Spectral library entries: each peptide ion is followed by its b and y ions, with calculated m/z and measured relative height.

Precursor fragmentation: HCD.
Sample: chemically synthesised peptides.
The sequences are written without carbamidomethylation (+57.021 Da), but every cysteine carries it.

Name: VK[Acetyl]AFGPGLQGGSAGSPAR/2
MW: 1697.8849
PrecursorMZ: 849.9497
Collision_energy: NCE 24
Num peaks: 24
175.119 5 y1
270.181 66 b2
341.218 84 b3
343.209 32 y3
487.262 12 y5
488.287 38 b4
545.308 31 b5
577.799 34 y13++
606.310 24 y14++
645.331 6 y7
679.844 31 y15++
715.363 48 y16++
759.374 42 y9
800.416 23 y17++
812.466 12 b8
887.433 47 y10
940.525 20 b9
1000.517 10 y11
1057.538 6 y12
1154.591 88 y13
1211.613 100 y14
1356.691 11 b15
1358.681 64 y15
1429.718 67 y16

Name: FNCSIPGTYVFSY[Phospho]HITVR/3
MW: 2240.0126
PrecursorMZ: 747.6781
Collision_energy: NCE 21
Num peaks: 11
175.119 1 y1
262.119 10 b2
422.149 7 b3
509.181 2 b4
622.265 8 b5
761.858 3 y12++
810.385 100 y13++
866.927 9 y14++
910.443 19 y15++
990.458 22 y16++
1102.508 2 y8

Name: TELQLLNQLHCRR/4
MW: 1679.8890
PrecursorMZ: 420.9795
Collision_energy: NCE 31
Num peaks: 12
175.119 8 y1
231.098 25 b2
314.658 5 y4++
344.182 10 b3
371.200 9 y5++
435.230 15 y6++
472.240 15 b4
492.251 100 y7++
548.793 35 y8++
585.324 9 b5
605.335 24 y9++
669.365 8 y10++

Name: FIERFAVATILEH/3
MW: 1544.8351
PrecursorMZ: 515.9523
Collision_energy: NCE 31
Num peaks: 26
156.077 100 y1
256.147 3 y4++
261.160 11 b2
273.655 2 b4++
285.119 36 y2
306.671 5 y5++
342.190 2 y6++
347.190 4 b5++
382.708 19 b6++
398.203 51 y3
432.242 4 b7++
511.287 32 y4
518.285 3 b9++
546.303 8 b4
578.827 4 y10++
612.335 40 y5
643.349 56 y11++
683.372 41 y6
693.372 9 b5
699.891 21 y12++
764.409 71 b6
782.441 7 y7
863.477 35 b7
934.515 14 b8
1035.562 5 b9
1148.646 1 b10

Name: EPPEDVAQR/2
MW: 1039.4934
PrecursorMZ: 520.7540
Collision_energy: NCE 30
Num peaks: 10
175.119 9 y1
227.103 17 b2
303.178 9 y2
374.215 33 y3
407.706 78 y7++
456.233 24 y8++
473.283 21 y4
588.310 35 y5
717.353 22 y6
814.405 100 y7

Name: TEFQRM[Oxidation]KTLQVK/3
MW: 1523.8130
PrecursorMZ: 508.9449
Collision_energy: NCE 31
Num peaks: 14
147.113 24 y1
231.098 44 b2
246.181 9 y2
374.240 4 y3
432.255 16 y7++
487.324 5 y4
510.305 7 y8++
574.334 13 y9++
576.298 2 b9++
588.372 11 y5
640.327 9 b10++
647.869 100 y10++
689.861 4 b11++
712.390 22 y11++

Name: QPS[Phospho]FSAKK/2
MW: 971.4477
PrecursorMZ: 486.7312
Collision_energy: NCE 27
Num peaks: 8
147.113 100 y1
226.119 8 b2
275.208 22 y2
346.245 19 y3
433.277 51 y4
580.345 21 y5
747.344 24 y6
826.349 11 b7

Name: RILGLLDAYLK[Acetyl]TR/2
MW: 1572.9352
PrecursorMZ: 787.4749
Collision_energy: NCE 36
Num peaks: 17
175.119 38 y1
276.167 6 y2
553.382 6 b5
559.356 4 y4
666.466 7 b6
722.420 6 y5
781.493 75 b7
793.457 100 y6
852.530 19 b8
908.484 23 y7
1015.594 19 b9
1021.568 17 y8
1128.678 22 b10
1191.673 22 y10
1298.783 7 b11
1304.757 27 y11
1417.841 28 y12